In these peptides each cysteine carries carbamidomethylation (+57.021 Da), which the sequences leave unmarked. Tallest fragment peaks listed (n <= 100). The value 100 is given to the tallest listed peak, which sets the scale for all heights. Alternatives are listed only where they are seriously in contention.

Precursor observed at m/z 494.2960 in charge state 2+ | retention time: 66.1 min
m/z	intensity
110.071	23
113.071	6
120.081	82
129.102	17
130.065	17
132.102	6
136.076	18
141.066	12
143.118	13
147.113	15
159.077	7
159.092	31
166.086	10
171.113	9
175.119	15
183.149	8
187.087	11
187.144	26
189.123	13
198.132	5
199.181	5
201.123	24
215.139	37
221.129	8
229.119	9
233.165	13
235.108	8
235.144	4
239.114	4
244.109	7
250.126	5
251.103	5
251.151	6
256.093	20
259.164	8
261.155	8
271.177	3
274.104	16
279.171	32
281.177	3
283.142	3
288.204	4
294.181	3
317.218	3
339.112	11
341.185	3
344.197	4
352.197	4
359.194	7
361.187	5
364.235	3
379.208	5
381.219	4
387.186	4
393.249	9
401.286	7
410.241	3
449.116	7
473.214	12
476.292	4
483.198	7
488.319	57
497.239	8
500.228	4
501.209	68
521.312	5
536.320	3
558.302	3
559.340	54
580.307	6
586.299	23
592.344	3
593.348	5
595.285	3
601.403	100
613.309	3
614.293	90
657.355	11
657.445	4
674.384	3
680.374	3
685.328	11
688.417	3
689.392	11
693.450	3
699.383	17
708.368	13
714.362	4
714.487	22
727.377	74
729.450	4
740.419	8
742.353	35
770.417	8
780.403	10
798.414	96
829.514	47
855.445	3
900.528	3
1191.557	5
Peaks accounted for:
y5: 601.40
y4: 488.32
y7: 829.51
y6: 714.49
b3-H2O: 256.09
b3: 274.10
y1: 175.12
b2-H2O: 141.07
b2: 159.08
y3: 401.29
a4: 359.19
y2: 288.20
b4: 387.19
y2-NH3: 271.18
Proposed sequence: GTDILSIIR
How sure: confident
Modifications: none
Observed mass: 986.577 Da
Residues whose order the peaks leave open: G1-T2

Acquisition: Enzyme: trypsin. The instrument used was Orbitrap Exploris 480.